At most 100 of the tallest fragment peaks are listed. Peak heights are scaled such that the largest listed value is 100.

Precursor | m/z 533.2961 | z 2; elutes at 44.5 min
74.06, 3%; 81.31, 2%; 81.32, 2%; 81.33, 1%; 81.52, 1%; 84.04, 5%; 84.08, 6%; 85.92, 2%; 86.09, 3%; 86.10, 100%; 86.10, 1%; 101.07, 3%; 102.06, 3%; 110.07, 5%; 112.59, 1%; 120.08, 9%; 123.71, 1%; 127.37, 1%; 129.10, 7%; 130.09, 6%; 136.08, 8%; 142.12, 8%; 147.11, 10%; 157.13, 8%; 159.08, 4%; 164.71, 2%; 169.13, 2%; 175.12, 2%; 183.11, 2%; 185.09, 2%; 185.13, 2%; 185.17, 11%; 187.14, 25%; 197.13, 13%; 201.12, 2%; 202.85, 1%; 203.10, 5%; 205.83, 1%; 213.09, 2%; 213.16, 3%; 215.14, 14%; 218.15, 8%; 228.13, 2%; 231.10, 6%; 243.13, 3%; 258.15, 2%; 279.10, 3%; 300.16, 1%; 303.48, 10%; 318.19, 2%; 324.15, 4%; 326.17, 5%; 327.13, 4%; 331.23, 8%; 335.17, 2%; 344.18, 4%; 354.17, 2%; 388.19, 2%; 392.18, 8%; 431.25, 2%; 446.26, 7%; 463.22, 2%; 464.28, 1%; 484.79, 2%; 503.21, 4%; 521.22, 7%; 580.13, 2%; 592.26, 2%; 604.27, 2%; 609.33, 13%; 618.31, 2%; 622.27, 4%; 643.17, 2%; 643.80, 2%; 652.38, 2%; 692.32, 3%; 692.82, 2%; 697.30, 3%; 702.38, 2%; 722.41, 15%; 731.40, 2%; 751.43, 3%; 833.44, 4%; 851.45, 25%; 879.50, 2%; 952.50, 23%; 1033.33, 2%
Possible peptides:
1. ITELYDIAK: 0.99
Mods: none
Molecular formula: C49H80N10O16
Error: +2.1 ppm
Intensity explained: 71%
Cleavages seen: 8 of 8
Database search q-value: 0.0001
Source protein: Dynactin subunit 2 (DCTN2-p50, Q7K2D2)
Protein's organism: Drosophila melanogaster
Observed mass: 1064.578 Da
Explained peaks:
74.06  T immonium
84.04  E-H2O immonium
84.08  K-NH3 immonium
86.10  L/I immonium
102.06  E immonium
129.10  y1-H2O
130.09  y1-NH3
136.08  Y immonium
147.11  y1
157.13  int IA-CO
185.13  int IA
187.14  a2
197.13  b2-H2O
201.12  y2-NH3
203.10  int TE-CO
213.09  int TE-H2O
215.14  b2
218.15  y2
231.10  int TE
243.13  int EL
279.10  int YD
300.16  int DIA
326.17  b3-H2O
331.23  y3
344.18  b3
392.18  int LYD
446.26  y4
463.22  int YDIA
521.22  int ELYD
609.33  y5
722.41  y6
833.44  y7-H2O
851.45  y7
952.50  y8

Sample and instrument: Sample organism: Drosophila melanogaster. Recorded for this sample: material: cultured cells; medium: Schneider's Drosophila medium; time: 48 h. Peptides were produced with trypsin as the protease. Spectra were recorded on Q Exactive HF using HCD fragmentation.